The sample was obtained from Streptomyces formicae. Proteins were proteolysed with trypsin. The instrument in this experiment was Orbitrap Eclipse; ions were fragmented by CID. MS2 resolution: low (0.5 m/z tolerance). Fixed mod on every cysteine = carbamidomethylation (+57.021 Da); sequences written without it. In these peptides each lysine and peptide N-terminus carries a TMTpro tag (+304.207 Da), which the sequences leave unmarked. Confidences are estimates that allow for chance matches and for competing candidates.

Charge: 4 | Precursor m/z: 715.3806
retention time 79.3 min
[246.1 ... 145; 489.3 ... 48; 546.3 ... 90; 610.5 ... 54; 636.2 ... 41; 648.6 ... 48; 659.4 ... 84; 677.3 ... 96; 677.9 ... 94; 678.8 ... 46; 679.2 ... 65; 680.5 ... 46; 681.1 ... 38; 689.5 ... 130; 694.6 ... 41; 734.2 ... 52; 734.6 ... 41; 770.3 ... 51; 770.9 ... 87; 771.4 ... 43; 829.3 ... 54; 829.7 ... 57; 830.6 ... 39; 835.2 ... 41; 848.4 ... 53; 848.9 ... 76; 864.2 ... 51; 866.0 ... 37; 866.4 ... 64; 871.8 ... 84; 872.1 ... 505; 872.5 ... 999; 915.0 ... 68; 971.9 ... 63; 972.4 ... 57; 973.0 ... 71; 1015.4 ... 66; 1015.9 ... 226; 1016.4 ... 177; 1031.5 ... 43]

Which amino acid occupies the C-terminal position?
Residue: arginine (R).

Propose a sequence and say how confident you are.
  AIGLGLSDCQGLVHRPGYLWDAR, probability 0.99

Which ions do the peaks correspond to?
y(2) = 246.1 | y(13) 2+ = 770.9 | y(16) 2+ = 971.9 | y(17) 2+ = 1015.9 | b(2) = 489.3 | b(3) = 546.3 | b(4) = 659.4 | b(8) = 1031.5 | b(21) 3+ = 872.1 | y(17) 3+ or y(11)-NH3 2+ = 677.3

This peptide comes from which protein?
BioF2-like acetyltransferase domain-containing protein (KY5_1596, A0A291Q594), residues 81 to 103.

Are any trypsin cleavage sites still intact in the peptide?
It has none.

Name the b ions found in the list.
b2, b3, b4, b8 and b21.

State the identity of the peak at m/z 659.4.
That's b(4) at m/z 659.4, in other words the first 4 residues (AIGL), charge 1+.